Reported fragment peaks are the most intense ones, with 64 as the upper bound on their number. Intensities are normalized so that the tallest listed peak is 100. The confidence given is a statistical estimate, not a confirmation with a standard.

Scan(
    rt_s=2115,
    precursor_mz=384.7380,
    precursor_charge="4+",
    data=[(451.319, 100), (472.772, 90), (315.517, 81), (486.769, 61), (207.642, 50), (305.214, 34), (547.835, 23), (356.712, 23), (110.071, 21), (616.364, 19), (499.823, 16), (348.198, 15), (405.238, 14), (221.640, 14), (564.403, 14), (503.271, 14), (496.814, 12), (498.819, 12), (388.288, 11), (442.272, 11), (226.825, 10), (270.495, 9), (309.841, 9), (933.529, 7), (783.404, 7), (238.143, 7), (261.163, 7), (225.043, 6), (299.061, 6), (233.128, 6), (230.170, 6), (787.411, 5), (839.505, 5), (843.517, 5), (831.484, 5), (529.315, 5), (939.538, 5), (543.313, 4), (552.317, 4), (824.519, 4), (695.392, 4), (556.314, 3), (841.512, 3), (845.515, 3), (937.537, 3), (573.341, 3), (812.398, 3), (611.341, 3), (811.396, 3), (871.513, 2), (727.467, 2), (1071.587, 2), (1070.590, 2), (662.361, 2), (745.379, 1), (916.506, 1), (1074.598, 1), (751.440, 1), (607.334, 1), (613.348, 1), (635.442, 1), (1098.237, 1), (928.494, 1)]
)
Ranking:
1. (+304.21)-HNRPYLK(+304.21) | 99%
Modified residues: a TMTpro tag on the N-terminus and a TMTpro tag on K7
Calculated mass: 1534.9229 Da
Share of listed intensity explained: 45%
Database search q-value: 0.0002
Precursor neutral mass: 1534.923 Da
Stretches of unproven order: none
Matched peaks: 451.319 is y(1), 564.403 is y(2), 727.467 is y(3), 824.519 is y(4), 547.835 is y(6)²⁺, 442.272 is b(1), 221.640 is b(1)²⁺, 556.314 is b(2), 356.712 is b(3)²⁺, 238.143 is b(3)³⁺, 405.238 is b(4)²⁺, 270.495 is b(4)³⁺, 486.769 is b(5)²⁺, 543.313 is b(6)²⁺, 695.392 is b(3)-NH3, 348.198 is b(3)-NH3²⁺, 110.071 is H immonium, 305.214 is intact tag

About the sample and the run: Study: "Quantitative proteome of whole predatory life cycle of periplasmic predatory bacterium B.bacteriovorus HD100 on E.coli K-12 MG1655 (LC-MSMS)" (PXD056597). The sample originates from Bdellovibrio bacteriovorus HD100. Sample details: strain: HD100 and K-12 MG1655; material: cell pellet; genotype: wild type; medium: Ca/HEPES buffer. Digestion: trypsin. Data acquired on Orbitrap Fusion Lumos.